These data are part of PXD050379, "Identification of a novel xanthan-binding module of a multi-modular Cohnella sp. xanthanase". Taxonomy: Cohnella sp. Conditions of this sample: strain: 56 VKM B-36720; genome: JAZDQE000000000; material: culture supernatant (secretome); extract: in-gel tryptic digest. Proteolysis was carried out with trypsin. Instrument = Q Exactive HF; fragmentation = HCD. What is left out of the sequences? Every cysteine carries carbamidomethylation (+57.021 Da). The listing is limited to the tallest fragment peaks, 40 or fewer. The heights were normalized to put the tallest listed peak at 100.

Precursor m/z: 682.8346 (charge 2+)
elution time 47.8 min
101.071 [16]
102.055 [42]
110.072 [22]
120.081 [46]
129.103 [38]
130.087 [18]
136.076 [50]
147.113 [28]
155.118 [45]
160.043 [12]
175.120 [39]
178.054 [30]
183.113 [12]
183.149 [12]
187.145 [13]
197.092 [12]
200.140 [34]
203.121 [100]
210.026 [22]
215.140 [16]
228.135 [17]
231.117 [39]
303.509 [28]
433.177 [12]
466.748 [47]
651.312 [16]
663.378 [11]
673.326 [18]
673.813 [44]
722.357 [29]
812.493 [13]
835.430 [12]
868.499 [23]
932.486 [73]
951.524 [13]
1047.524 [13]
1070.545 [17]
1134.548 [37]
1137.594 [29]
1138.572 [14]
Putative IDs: {"VMSDPIADM(ox)LTR": "99%"}
Elemental formula: C56H97N15O20S2 | Precursor error: +5.2 ppm | Share of listed intensity explained: 42% | Backbone bonds with an ion: 7 of 11 | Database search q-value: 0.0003 | Measured neutral mass: 1363.655 Da
Peaks accounted for:
* 175.12 = y1
* 187.15 = internal-LT-CO
* 203.12 = a2
* 215.14 = internal-LT
* 231.12 = b2
* 433.18 = b4
* 466.75 = y8^2+
* 651.31 = y5
* 722.36 = y6
* 835.43 = y7
* 932.49 = y8
* 1047.52 = y9
* 1070.55 = y10-CH4SO
* 1134.55 = y10